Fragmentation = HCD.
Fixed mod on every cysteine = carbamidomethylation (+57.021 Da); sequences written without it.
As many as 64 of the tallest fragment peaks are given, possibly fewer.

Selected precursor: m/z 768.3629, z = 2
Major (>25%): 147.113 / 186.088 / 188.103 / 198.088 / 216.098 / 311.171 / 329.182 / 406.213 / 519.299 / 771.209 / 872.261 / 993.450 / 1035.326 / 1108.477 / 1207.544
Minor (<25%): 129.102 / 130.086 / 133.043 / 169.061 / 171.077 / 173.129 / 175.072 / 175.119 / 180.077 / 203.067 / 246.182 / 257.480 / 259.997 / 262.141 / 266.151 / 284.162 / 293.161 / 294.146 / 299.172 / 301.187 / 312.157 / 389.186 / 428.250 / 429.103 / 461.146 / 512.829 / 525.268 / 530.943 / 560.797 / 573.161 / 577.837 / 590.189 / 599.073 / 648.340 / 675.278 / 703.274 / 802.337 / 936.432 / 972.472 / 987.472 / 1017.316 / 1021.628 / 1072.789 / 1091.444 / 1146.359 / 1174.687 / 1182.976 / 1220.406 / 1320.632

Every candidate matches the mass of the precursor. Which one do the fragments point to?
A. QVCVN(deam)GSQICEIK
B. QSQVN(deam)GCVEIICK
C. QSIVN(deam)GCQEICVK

C fits best. Ion types: b and y; matched: 2 for A, 3 for B and 13 for C.

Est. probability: 99%
Fragment annotation: 147.113 [y1 +K], 246.182 [y2 +V], 406.213 [y3 +C], 519.299 [y4 +I], 648.340 [y5 +E], 936.432 [y7 +CQ], 993.450 [y8 +G], 1108.477 [y9 +N(deam)], 1207.544 [y10 +V], 1320.632 [y11 +I], 216.098 [b2 +QS], 329.182 [b3 +I], 428.250 [b4 +V], 129.102 [y1-H2O], 130.086 [y1-NH3], 389.186 [y3-NH3], 1091.444 [y9-NH3], 198.088 [b2-H2O], 311.171 [b3-H2O], 312.157 [b3-NH3], 525.268 [b5-H2O], 188.103 [a2], 301.187 [a3], 461.146 [int. N(deam)GCQ], 133.043 [C(cam) immonium]